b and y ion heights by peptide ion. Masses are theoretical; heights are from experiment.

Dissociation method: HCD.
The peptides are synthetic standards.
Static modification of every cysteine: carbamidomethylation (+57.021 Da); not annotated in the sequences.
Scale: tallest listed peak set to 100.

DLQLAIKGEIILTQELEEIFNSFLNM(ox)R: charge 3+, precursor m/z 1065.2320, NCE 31
175.119 20 y1
229.118 11 b2
322.154 25 y2
357.177 39 b3
436.197 78 y3
470.261 30 b4
484.774 1 b9++
541.298 81 b5
549.281 44 y4
597.858 20 b11++
654.382 81 b6
654.400 81 b12++
704.924 21 b13++
768.953 7 b14++
782.477 4 b7
783.382 47 y6
890.017 8 b16++
897.425 74 y7
954.538 6 b17++
968.541 28 b9
1019.059 6 b18++
1044.493 100 y8
1081.625 57 b10
1157.577 31 y9
1194.709 55 b11
1206.609 1 y20++
1286.620 28 y10
1307.793 38 b12
1408.841 15 b13
1415.662 19 y11
1528.746 8 y12
1536.900 5 b14
1657.789 4 y13
1665.942 7 b15

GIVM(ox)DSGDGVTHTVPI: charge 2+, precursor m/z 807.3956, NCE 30
171.113 7 b2
229.155 100 y2
270.181 9 b3
328.223 1 y3
417.217 3 b4
532.244 1 b5
566.330 2 y5
593.264 1 b12++
619.276 1 b6
643.788 2 b13++
667.377 1 y6
693.322 1 b14++
791.324 1 b8
823.467 1 y8
947.414 1 b10
995.516 2 y10
1082.548 3 y11
1185.521 1 b12
1197.575 5 y12
1286.568 5 b13
1344.610 3 y13
1385.637 12 b14

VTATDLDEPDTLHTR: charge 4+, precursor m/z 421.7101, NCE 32
175.119 47 y1
201.123 47 b2
207.116 13 y3++
263.658 3 y4++
272.160 4 b3
276.167 45 y2
280.484 37 y7+++
371.696 2 y6++
373.208 13 b4
413.226 100 y3
420.222 9 y7++
488.235 44 b5
526.310 23 y4
601.319 7 b6
627.357 11 y5
716.346 9 b7
742.384 10 y6
839.437 11 y7

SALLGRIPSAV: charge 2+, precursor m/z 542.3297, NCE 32
118.086 9 y1
159.076 24 b2
189.123 8 y2
272.160 38 b3
276.155 1 y3
299.687 1 b6++
373.208 18 y4
385.245 2 b4
404.756 2 b8++
406.753 2 y8++
448.272 1 b9++
463.295 1 y9++
486.292 2 y5
598.367 15 b6
642.393 4 y6
699.415 100 y7
711.451 15 b7
808.504 7 b8
812.499 74 y8
895.536 8 b9
925.583 22 y9
966.573 8 b10
996.620 1 y10

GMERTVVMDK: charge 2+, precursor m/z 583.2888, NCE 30
147.113 73 y1
189.069 3 b2
262.140 66 y2
337.668 4 b6++
393.180 41 y3
424.737 5 y7++
474.213 3 b4
492.249 16 y4
575.261 11 b5
674.329 39 b6
773.397 98 b7
904.438 72 b8
1019.465 100 b9

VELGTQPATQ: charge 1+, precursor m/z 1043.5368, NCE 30
147.076 5 y1
229.118 13 b2
248.124 26 y2
319.161 4 y3
342.202 5 b3
399.224 3 b4
416.214 100 y4
500.271 4 b5
544.273 5 y5
628.330 9 b6
645.320 1 y6
702.342 1 y7
725.383 1 b7
796.420 2 b8
815.426 3 y8
897.468 1 b9

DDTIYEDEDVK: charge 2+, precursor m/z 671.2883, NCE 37
147.113 58 y1
231.061 66 b2
246.181 41 y2
332.109 62 b3
361.208 20 y3
490.251 16 y4
605.278 23 y5
734.320 17 y6
897.384 100 y7
1010.468 13 y8

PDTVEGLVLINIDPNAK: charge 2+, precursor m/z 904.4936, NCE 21
147.113 23 y1
213.087 10 b2
314.135 9 b3
332.193 11 y3
413.203 25 b4
429.246 100 y4
542.246 45 b5
544.273 73 y5
657.357 16 y6
712.351 48 b7
771.400 83 y7
811.420 65 b8
884.484 66 y8
924.504 56 b9
997.568 77 y9
1037.588 34 b10
1096.636 54 y10
1264.715 35 b12
1266.742 37 y12
1379.742 38 b13
1395.784 30 y13

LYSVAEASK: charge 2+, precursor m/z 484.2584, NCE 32
147.113 36 y1
234.145 15 y2
277.155 17 b2
305.182 19 y3
346.185 7 y7++
364.187 6 b3
434.225 11 y4
505.262 32 y5
604.330 11 y6
691.362 100 y7
854.425 30 y8

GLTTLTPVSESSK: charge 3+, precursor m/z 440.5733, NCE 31
147.113 13 y1
171.113 10 b2
234.145 13 y2
269.129 2 y5++
272.160 4 b3
321.177 32 y3
367.190 26 y7++
417.714 3 y8++
486.292 2 b5
537.251 100 y5
587.340 7 b6
636.320 22 y6
733.373 41 y7
834.420 6 y8
870.493 1 b9

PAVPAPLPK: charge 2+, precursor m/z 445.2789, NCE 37
147.113 17 y1
169.097 100 b2
244.166 60 y2
268.166 16 b3
311.700 4 y6++
357.250 2 y3
365.218 3 b4
436.255 7 b5
454.302 27 y4
525.340 6 y5
622.392 25 y6
721.461 4 y7
792.498 4 y8

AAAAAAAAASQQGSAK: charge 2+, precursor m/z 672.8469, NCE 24
143.081 8 b2
147.113 7 y1
214.119 28 b3
218.150 9 y2
285.156 52 b4
305.182 12 y3
356.193 74 b5
362.203 19 y4
427.230 88 b6
490.262 14 y5
498.267 79 b7
530.773 3 y12++
566.291 6 y13++
569.304 58 b8
601.810 9 y14++
618.321 18 y6
640.341 31 b9
705.353 70 y7
727.373 7 b10
776.390 83 y8
847.427 100 y9
918.464 98 y10
983.490 6 b12
989.501 76 y11
1040.512 4 b13
1060.538 38 y12
1127.544 4 b14
1131.575 9 y13